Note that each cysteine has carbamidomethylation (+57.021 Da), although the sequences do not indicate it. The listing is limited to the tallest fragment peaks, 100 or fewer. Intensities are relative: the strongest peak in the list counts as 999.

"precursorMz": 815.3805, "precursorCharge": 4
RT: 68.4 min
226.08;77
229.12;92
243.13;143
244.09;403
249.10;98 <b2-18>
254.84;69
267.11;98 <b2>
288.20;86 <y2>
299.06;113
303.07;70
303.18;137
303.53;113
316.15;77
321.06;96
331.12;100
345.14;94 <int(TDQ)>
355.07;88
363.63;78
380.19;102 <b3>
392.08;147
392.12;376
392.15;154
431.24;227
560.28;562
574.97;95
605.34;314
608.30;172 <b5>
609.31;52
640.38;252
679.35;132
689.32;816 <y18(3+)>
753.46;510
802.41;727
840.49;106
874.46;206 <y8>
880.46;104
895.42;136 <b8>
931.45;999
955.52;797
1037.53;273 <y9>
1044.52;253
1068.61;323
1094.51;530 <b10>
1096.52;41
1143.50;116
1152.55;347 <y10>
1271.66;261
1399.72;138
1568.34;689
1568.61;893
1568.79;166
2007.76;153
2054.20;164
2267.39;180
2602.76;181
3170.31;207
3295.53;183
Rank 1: EHLLDATDQAVQDTLDGHFDYAGSLEELR, probable, 90%
Precursor mass error: -5.6 ppm
Bond coverage: 10 of 28
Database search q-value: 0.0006
Order not shown by the fragments: E1-H2, L4-D5, A6-D8, Q9-A10, Q12-F19, A22-E27, L28-R29

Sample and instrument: Sample: Schistosoma mansoni. Sample conditions: material: esophageal fragment; time: adult, 45 days after mouse infection. Digestion enzyme: trypsin.